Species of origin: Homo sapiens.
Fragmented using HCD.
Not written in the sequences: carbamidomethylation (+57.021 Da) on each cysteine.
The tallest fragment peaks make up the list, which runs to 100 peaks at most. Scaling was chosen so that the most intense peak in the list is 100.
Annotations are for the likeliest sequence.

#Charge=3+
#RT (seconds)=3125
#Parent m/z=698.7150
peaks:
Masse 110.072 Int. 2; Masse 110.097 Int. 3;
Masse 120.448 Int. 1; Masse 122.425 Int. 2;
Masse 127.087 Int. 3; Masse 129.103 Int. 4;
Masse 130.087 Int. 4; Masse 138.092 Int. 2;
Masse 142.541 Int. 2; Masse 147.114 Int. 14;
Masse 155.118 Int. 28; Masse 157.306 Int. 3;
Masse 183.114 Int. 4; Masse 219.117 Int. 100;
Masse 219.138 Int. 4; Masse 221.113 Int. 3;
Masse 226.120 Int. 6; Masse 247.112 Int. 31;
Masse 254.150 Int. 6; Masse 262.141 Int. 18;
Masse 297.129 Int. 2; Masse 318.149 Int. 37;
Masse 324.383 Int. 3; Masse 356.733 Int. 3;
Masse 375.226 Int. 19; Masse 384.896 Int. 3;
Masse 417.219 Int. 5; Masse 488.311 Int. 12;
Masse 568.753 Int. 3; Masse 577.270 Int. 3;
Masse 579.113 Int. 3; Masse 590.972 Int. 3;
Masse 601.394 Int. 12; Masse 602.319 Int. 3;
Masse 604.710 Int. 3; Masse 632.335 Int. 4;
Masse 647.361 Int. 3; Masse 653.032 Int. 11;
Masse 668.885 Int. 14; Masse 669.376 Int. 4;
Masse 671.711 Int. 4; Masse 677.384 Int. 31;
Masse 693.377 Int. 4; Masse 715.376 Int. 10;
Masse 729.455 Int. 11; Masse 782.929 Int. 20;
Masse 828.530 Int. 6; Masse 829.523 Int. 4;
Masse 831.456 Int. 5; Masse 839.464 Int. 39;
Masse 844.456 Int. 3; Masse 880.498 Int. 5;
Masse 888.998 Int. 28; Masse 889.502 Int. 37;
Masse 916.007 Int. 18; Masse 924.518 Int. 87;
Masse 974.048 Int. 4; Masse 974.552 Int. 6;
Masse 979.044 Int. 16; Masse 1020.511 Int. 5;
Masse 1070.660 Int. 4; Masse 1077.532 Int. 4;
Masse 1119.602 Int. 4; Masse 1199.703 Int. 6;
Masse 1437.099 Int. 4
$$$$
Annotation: 147.114: y(1) +K; 262.141: y(2) +D; 375.226: y(3) +L; 488.311: y(4) +L; 601.394: y(5) +L; 729.455: y(6) +Q; 828.530: y(7) +V; 1070.660: y(9) +EL; 1199.703: y(10) +E; 668.885: y(11)^2+ +H; 782.929: y(13)^2+ +NN; 839.464: y(14)^2+ +L; 888.998: y(15)^2+ +V; 924.518: y(16)^2+ +A; 974.048: y(17)^2+ +V; 247.112: b(2) +M(+15.99)V; 318.149: b(3) +A; 417.219: b(4) +V; 577.270: b(10)^2+; 129.103: y(1)-H2O; 130.087: y(1)-NH3; 880.498: y(15)-NH3^2+; 916.007: y(16)-NH3^2+; 183.114: b(2)-CH4SO; 254.150: b(3)-CH4SO; 831.456: b(8)-CH4SO; 568.753: b(10)-NH3^2+; 219.117: a(2); 677.384: precursor-CH4SO^3+; 110.072: immonium H; 889.502: y(15)^2+ isotope; 974.552: y(17)^2+ isotope
Plausible peptides:
1. M(+15.99)VAVLNNHEELVQLLLDK (confidence 99%)
PTMs: oxidation on M1
Elemental formula: C92H156N24O29S
Mass error: +2.0 ppm
Share of listed intensity explained: 79%
Backbone bonds with an ion: 16 of 17
Protein's organism: Homo sapiens